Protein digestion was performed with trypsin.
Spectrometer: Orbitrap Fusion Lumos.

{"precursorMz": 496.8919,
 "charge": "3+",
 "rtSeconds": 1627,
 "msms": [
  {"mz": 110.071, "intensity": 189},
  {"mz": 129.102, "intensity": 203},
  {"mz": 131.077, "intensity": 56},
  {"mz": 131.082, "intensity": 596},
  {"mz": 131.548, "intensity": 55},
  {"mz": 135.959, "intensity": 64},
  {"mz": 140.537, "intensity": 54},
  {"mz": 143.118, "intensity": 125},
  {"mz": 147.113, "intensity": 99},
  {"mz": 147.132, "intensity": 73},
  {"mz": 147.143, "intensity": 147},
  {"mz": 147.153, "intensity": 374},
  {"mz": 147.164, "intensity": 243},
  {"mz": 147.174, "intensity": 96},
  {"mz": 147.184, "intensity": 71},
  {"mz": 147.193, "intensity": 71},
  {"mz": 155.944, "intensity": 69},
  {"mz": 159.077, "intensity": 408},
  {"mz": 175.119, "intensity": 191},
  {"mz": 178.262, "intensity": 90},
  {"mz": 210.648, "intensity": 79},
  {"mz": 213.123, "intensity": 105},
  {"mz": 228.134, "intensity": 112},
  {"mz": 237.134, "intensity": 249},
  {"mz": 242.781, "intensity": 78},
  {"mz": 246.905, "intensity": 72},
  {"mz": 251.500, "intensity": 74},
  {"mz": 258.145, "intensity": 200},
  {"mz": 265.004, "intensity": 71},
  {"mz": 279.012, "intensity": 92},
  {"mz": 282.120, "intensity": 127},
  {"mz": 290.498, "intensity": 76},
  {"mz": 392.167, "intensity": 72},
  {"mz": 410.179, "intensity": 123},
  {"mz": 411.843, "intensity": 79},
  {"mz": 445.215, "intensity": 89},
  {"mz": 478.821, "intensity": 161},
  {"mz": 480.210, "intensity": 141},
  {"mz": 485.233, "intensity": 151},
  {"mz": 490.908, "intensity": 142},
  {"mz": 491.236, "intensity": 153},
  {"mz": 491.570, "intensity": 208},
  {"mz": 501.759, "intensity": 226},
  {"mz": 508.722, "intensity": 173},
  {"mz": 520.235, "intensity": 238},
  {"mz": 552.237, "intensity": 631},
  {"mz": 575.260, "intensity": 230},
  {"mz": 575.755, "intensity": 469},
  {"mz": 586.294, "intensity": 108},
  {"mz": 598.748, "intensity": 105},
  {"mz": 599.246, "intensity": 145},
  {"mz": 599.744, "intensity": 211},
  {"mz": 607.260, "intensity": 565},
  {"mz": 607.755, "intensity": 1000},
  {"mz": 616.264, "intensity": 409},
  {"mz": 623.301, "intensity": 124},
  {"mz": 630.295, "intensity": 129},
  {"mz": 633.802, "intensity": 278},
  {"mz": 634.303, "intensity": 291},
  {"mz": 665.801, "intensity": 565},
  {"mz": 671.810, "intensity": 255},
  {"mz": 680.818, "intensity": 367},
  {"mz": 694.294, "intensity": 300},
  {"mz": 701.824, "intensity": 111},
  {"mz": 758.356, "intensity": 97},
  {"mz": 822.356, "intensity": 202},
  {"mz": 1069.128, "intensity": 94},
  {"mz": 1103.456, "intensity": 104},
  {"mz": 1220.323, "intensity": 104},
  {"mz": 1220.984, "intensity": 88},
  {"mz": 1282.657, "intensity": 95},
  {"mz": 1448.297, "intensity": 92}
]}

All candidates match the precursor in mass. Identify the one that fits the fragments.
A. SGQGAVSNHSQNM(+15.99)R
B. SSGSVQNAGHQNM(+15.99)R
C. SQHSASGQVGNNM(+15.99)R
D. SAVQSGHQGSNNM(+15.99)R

Option D: SAVQSGHQGSNNM(+15.99)R. Series b and y, matched ions: 1 for A, 1 for B, 3 for C and 11 for D.

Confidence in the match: highly likely
Matched peaks:
mz,ion
110.071,Imm-H
131.082,a2
159.077,b2
175.119,y1
228.134,int(VQ)
258.145,b3
282.120,int(SGH)
410.179,int(QSGH)
480.210,y8 2+
508.722,y9 2+
520.235,y10-CH4SO 2+
552.237,y10 2+
575.260,b12-H2O 2+
607.260,y11-H2O 2+
607.755,y11-NH3 2+
616.264,y11 2+
630.295,y6-CH4SO
633.802,y12-CH4SO 2+
634.303,y12-CH4SO 2+ M+1
665.801,y12 2+
694.294,y6
758.356,y7-CH4SO
822.356,y7
1103.456,y10